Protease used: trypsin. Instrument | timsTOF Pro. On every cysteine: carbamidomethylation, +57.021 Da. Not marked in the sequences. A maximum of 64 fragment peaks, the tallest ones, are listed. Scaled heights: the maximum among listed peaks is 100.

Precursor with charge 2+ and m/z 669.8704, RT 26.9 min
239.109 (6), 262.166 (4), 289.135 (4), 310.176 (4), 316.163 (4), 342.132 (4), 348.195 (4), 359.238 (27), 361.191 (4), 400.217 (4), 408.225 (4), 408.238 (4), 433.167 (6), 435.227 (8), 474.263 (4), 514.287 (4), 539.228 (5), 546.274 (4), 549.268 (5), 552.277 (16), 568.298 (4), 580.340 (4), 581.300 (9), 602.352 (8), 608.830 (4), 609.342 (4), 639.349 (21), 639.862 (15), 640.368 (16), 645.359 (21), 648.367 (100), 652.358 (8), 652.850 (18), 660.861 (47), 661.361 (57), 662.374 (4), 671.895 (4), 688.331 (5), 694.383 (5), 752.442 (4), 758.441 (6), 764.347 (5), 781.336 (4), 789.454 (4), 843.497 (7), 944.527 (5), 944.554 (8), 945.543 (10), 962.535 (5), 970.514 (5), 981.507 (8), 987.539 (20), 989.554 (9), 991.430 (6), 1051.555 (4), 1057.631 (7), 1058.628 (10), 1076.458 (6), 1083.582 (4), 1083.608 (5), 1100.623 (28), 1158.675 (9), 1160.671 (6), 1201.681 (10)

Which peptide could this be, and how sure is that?
HTLTQIK[Carbamyl]DAIR
Certainty: 0.90

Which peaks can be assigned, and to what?
239.109 = b2, 359.238 = y3, 400.217 = IK[Carbamyl]D internal, 435.227 = b4-H2O, 474.263 = y4, 581.300 = b5, 645.359 = y5, 660.861 = precursor-H2O^2, 661.361 = precursor-NH3^2, 694.383 = b6, 758.441 = y6, 970.514 = y8-NH3, 987.539 = y8, 1051.555 = b9, 1083.608 = y9-NH3, 1100.623 = y9, 1201.681 = y10

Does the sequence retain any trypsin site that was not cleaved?
No missed cleavages.

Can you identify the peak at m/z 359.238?
You are looking at y3 at m/z 359.238, which corresponds to the last 3 residues (AIR), charge 1+.

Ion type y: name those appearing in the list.
y3, y4, y5, y6, y8, y9 and y10.

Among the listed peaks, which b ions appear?
b2, b5, b6 and b9.